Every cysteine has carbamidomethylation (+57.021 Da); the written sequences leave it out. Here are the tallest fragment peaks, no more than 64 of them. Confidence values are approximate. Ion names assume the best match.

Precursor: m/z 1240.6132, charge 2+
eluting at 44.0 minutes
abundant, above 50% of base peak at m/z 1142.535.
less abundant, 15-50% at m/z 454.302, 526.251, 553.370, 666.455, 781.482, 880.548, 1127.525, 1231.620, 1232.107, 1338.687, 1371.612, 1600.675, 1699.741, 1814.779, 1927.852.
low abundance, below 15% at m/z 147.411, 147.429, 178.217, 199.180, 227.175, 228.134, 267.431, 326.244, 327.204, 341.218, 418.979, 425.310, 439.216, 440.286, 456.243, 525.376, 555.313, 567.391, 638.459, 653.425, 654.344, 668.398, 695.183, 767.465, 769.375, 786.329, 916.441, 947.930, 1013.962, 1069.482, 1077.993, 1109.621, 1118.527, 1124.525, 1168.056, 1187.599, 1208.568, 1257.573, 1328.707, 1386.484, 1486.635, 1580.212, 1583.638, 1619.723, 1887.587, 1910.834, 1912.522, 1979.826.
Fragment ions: 1142.535 y9 | 1232.107 parent-17(2+) | 1338.687 b12 | 553.370 b5 | 1600.675 y13 | 454.302 b4 | 781.482 b7 | 1814.779 y15 | 880.548 b8 | 1371.612 y11 | 1699.741 y14 | 666.455 b6 | 1927.852 y16 | 1127.525 y19(2+) | 526.251 y4 | 1077.993 y18(2+) | 654.344 y5 | 1069.482 y18-17(2+) | 227.175 b2 | 1109.621 b10 | 1013.962 y17(2+) | 916.441 y7 | 228.134 VQ internal | 440.286 LVQV internal | 341.218 LVQ internal | 525.376 a5 | 1910.834 y16-17 | 327.204 VQV internal | 439.216 y3 | 1486.635 y12 | 326.244 b3 | 1257.573 y10 | 199.180 a2 | 638.459 a6 | 769.375 y6 | 1583.638 y13-17 | 456.243 QVLD internal | 1118.527 y19-18(2+) | 1124.525 y9-18
Interpretation: LLVQVLDVNDNDPEFDKSEYK
Conf.: confident, 99%
Elemental formula: C110H170N26O39 | Mass error: -0.0 ppm | Explained intensity: 83% | Measured neutral mass: 2479.212 Da | Residues whose order the peaks leave open: P13-E14, E19-K21

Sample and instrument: Conditions of this sample: run type: standard. The spectra were recorded with HCD fragmentation. Origin: chemical peptide synthesis.